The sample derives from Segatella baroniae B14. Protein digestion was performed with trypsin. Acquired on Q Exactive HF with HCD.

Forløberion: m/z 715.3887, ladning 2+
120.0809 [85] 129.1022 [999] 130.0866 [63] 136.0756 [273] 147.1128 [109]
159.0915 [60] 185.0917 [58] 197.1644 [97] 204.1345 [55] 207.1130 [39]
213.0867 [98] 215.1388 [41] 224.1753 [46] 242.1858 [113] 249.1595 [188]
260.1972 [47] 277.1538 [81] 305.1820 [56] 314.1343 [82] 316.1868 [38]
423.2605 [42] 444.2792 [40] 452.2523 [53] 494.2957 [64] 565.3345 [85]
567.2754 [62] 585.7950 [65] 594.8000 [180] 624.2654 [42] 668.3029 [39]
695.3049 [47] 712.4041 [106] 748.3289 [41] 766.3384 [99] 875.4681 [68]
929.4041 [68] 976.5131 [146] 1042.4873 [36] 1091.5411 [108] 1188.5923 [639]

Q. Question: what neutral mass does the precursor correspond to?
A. The neutral mass is 1428.763 Da, from (m/z − 1.00728) × 2.

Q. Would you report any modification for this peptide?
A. No modifications to list.

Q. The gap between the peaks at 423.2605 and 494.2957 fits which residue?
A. gap=71.0352; residue=alanine (A); residue mass=71.0371

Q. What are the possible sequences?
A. KIPDTYFAAYLK 0.99

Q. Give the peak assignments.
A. 147.1128 [y1], 260.1972 [y2], 423.2605 [y3], 494.2957 [y4], 565.3345 [y5], 712.4041 [y6], 875.4681 [y7], 976.5131 [y8], 1091.5411 [y9], 1188.5923 [y10], 594.8000 [y10++], 242.1858 [b2], 585.7950 [b10++], 129.1022 [y1-H2O], 130.0866 [y1-NH3], 224.1753 [b2-H2O], 185.0917 [internal PD-CO], 213.0867 [internal PD], 249.1595 [internal YL-CO], 277.1538 [internal YL], 314.1343 [internal PDT], 624.2654 [internal PDTYF], 695.3049 [internal PDTYFA], 120.0809 [imm F], 136.0756 [imm Y]

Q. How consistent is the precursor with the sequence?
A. Calculated m/z: 715.3899; error: -1.7 ppm.

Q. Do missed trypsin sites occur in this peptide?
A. Number missed: 1, directly after K1.

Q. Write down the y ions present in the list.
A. y1, y2, y3, y4, y5, y6, y7, y8, y9 and y10.

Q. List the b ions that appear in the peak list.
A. b2 and b10.